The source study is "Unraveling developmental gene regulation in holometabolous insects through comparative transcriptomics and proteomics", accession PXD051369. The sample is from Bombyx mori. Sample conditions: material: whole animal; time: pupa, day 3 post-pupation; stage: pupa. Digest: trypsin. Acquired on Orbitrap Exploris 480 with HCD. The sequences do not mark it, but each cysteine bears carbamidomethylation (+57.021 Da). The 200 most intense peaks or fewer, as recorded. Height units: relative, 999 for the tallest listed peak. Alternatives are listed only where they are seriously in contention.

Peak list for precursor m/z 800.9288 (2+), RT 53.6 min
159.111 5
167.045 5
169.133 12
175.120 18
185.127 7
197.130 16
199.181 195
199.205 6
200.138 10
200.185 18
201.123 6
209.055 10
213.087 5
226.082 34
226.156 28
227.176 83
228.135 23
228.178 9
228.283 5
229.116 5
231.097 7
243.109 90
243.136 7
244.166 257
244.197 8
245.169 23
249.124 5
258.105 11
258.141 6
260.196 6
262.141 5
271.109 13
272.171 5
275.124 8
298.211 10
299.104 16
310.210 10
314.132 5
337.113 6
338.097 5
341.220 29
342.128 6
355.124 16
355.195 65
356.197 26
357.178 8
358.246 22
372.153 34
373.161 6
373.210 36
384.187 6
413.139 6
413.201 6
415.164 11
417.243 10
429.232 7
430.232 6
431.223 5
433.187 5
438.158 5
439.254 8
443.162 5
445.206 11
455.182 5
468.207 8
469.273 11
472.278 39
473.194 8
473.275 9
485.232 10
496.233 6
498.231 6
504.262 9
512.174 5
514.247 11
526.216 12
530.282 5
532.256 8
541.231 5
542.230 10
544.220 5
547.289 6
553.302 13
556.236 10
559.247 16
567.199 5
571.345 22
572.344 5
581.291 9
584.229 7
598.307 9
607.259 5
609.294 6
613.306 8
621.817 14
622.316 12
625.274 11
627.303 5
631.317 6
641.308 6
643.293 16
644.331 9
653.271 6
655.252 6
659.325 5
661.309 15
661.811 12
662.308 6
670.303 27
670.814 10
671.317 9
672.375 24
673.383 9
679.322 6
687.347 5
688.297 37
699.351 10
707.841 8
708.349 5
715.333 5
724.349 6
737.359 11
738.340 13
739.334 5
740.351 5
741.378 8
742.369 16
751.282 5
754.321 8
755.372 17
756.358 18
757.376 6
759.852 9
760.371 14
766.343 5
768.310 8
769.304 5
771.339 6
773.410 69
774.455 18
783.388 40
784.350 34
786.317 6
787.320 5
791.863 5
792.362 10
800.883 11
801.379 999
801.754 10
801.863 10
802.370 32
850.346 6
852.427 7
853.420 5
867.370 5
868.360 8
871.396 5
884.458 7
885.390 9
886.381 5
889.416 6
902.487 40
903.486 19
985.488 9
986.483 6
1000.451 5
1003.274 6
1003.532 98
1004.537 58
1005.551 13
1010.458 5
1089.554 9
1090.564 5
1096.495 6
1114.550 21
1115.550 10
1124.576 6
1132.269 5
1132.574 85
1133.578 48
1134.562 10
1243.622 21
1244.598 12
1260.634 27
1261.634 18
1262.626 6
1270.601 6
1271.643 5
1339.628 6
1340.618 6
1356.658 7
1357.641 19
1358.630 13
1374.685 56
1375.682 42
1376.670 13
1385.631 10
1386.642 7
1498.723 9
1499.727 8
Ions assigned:
m/z 244.166: y2+ +PK
m/z 373.210: y3+ +E
m/z 472.278: y4+ +V
m/z 571.345: y5+ +V
m/z 902.487: y8+ +ETT
m/z 1003.532: y9+ +T
m/z 1132.574: y10+ +E
m/z 1260.634: y11+ +Q
m/z 1374.685: y12+ +N
m/z 227.176: b2+ +II
m/z 341.220: b3+ +N
m/z 469.273: b4+ +Q
m/z 226.156: y2-H2O+
m/z 355.195: y3-H2O+
m/z 621.817: y11-H2O++
m/z 1356.658: y12-H2O+
m/z 1357.641: y12-NH3+
m/z 581.291: b5-NH3+
m/z 199.181: a2+
m/z 200.138: int(IN-CO)
m/z 201.123: int(TV)
m/z 213.087: int(ET-H2O)
m/z 228.135: int(IN)
m/z 231.097: int(ET)
m/z 243.109: int(NQ)
m/z 372.153: int(NQE)
m/z 200.185: a2+ isotope
m/z 228.178: b2+ isotope
m/z 245.169: y2+ isotope
m/z 356.197: y3-H2O+ isotope
m/z 572.344: y5+ isotope
m/z 622.316: y11-H2O++ isotope
m/z 903.486: y8+ isotope
m/z 1004.537: y9+ isotope
m/z 1133.578: y10+ isotope
m/z 1261.634: y11+ isotope
m/z 1375.682: y12+ isotope
Peptide: IINQETETTVVEPK (confidence 99%)
Modified residues: none; Theoretical neutral mass: 1599.8356 Da; Share of listed intensity explained: 38%; Bonds covered: 9 of 13; Precursor neutral mass: 1599.843 Da; Residues the ladder does not order: E7-T9, P13-K14